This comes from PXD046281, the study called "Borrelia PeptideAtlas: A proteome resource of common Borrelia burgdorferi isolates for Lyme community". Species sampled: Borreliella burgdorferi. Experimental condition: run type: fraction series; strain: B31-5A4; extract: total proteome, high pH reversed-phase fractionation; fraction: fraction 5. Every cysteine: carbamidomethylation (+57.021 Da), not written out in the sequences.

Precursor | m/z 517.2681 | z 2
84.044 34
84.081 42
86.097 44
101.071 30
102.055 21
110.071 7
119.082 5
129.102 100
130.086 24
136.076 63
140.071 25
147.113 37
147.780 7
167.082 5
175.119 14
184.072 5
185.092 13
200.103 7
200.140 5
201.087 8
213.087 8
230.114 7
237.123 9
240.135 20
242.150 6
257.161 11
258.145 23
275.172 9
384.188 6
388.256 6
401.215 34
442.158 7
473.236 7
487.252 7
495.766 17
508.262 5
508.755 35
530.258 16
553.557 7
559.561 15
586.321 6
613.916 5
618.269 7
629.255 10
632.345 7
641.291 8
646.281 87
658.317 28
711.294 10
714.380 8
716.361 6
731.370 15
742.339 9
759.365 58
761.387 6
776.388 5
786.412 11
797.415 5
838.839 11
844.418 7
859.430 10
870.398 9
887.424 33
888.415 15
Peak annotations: none made
Assignment: unidentified
Precursor neutral mass: 1032.522 Da